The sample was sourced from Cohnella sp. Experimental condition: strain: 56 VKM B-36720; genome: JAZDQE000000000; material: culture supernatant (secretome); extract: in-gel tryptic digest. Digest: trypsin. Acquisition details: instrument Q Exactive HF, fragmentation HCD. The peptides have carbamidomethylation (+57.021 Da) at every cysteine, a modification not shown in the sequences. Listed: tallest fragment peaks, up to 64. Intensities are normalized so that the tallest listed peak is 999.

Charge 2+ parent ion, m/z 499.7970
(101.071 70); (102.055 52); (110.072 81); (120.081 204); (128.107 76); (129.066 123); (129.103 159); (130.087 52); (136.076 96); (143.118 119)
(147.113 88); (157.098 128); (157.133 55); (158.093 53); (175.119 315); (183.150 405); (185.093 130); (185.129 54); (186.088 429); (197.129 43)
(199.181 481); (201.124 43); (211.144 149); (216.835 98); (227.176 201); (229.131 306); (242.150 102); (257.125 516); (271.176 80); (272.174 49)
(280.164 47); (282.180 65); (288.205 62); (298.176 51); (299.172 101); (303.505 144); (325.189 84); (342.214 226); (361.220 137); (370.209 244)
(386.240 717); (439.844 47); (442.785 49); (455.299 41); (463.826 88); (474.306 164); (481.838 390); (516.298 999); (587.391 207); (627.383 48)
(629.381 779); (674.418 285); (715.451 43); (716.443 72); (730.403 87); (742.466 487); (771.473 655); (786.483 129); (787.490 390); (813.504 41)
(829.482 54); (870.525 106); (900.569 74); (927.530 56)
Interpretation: AGGAIIPMLR 80%; or AGGAILPMIR 20%
Mass alone cannot separate the I and L versions.
Ions assigned, taking the likeliest candidate: y4 (516.298), y5 (629.381), b4 (257.125), y6 (742.466), b3 (186.088), y1 (175.119), a4 (229.131), b5 (370.209), a5 (342.214), b2 (129.066), y8 (870.525), int. GAI (242.150), int. GGAI (299.172), y2-NH3 (271.176), a2 (101.071), y2 (288.205), a3 (158.093), y7 (813.504)